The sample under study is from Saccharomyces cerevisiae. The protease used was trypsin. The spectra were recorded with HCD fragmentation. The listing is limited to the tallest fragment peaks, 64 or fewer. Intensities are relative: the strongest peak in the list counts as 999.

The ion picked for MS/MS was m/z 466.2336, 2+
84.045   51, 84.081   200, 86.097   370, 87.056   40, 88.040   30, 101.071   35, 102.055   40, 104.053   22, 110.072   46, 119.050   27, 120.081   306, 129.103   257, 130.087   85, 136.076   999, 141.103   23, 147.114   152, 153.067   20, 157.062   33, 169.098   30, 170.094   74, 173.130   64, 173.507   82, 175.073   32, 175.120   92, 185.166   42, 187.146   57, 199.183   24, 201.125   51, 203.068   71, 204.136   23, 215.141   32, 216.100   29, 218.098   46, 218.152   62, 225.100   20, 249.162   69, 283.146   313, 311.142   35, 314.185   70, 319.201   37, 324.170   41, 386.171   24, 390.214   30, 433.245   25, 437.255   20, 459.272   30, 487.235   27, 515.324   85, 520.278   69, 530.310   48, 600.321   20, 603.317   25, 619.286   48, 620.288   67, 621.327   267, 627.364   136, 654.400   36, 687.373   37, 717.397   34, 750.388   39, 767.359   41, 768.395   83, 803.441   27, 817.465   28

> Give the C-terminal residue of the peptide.
Lysine, symbol K.

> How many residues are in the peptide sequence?
The peptide has 8 residues.

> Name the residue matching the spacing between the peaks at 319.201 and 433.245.
For a gap of 114.044, the match is asparagine (N), with residue mass 114.043.

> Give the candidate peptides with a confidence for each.
YFTSNTAK [99%]

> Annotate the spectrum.
  136.076 Imm-Y
  283.146 a2
  120.081 Imm-F
  621.327 y6
  129.103 y1-H2O
  84.081 Imm-K-NH3
  147.114 y1
  130.087 y1-NH3
  768.395 y7
  520.278 y5
  218.152 y2
  201.125 y2-NH3
  87.056 Imm-N
  750.388 y7-H2O
  319.201 y3
  311.142 b2
  216.100 int. NT
  603.317 y6-H2O
  433.245 y4

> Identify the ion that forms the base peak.
The peak at m/z 136.076 is assigned to Imm-Y, which represents the immonium ion of tyrosine.

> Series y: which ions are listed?
y1, y2, y3, y4, y5, y6 and y7.

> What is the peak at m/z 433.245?
The ion at m/z 433.245 is y4, corresponding to the last 4 residues (NTAK), charge 1+.